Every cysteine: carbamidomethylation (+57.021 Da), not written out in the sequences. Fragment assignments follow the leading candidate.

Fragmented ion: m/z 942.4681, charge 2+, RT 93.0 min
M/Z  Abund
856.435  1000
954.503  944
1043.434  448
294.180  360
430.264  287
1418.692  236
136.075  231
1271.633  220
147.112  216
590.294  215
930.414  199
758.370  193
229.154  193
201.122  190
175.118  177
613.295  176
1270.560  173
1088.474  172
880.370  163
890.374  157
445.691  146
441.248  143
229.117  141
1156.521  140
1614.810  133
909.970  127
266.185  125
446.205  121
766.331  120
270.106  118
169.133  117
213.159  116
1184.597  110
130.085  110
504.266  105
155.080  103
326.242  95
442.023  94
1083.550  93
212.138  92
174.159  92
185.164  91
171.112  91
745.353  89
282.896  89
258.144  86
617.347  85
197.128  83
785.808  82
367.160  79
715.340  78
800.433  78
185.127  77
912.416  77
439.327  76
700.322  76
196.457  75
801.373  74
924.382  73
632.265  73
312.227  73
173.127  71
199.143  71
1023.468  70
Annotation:
* 147.112 = y_1
* 430.264 = y_4
* 590.294 = y_5
* 800.433 = y_7
* 954.503 = y_9
* 1083.550 = y_10
* 1184.597 = y_11
* 1271.633 = y_12
* 1418.692 = y_13
* 1614.810 = y_15
* 856.435 = y_16++
* 270.106 = b_3
* 367.160 = b_4
* 613.295 = b_6
* 700.322 = b_7
* 801.373 = b_8
* 930.414 = b_9
* 130.085 = y_1-NH3
* 229.154 = y_2-NH3
* 155.080 = internal PG
* 169.133 = internal PV-CO
* 197.128 = internal PV
* 294.180 = internal PPV
* 441.248 = internal PPVF
Ranked matches:
- GDPPVFSTEPGPICPSVK (prob. 99%)
Modified residues: only the fixed ones
Chemical formula: C84H130N20O27S
Calculated monoisotopic mass: 1882.9135 Da
Cleavages seen: 12 of 17
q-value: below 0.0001

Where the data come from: The sample derives from Sparus aurata. Recorded for this sample: material: skin mucus; treatment: hypoxia. Digestion protease: trypsin. Spectrometer: Q Exactive.